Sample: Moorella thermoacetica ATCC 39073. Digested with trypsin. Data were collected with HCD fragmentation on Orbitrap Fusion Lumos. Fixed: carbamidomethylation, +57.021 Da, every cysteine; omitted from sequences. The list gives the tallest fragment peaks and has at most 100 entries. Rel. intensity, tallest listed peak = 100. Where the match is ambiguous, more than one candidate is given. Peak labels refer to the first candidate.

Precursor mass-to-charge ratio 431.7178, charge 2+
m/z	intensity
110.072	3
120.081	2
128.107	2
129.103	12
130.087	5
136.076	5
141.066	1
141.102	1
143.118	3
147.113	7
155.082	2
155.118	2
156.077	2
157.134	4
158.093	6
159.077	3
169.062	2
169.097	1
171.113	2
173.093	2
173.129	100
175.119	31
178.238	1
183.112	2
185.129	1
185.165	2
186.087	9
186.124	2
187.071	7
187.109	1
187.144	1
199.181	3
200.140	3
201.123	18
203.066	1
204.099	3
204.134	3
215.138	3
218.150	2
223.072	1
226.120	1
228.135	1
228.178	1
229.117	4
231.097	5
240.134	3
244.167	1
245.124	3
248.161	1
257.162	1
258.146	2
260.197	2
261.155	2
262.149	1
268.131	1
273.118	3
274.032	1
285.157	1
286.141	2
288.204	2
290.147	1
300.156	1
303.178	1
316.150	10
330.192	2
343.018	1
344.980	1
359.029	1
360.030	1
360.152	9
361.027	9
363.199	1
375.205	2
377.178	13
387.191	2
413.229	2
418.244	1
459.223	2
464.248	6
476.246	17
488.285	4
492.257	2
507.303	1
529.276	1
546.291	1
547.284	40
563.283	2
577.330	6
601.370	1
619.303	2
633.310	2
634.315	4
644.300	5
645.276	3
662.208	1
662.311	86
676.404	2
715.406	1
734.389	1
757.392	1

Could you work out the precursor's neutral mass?
Multiplying (m/z − 1.00728) by 2 gives a neutral mass of 861.421 Da.

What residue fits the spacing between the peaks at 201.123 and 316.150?
It works out to 115.027, which fits aspartate (D) (residue mass 115.027).

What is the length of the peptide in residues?
The peptide is 8 residues long.

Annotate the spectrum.
175.119 [y1] | 290.147 [y2] | 377.178 [y3] | 476.246 [y4] | 547.284 [y5] | 662.311 [y6] | 201.123 [b2] | 316.150 [b3] | 387.191 [b4] | 158.093 [y1-NH3] | 273.118 [y2-NH3] | 360.152 [y3-NH3] | 459.223 [y4-NH3] | 529.276 [y5-H2O] | 644.300 [y6-H2O] | 183.112 [b2-H2O] | 173.129 [a2] | 143.118 [internal-AV-CO] | 159.077 [internal-DA-CO] | 169.097 [internal-VS-H2O] | 171.113 [internal-AV] | 187.071 [internal-DA] | 187.109 [internal-VS] | 203.066 [internal-SD] | 229.117 [internal-LD] | 240.134 [internal-AVS-H2O] | 258.146 [internal-AVS] | 286.141 [internal-DAV] | 300.156 [internal-LDA]

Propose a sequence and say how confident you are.
SLDAVSDR [99%]

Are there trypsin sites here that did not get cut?
No site was missed.

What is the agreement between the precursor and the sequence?
The calculated m/z is 431.7169, so the error is +2.1 ppm.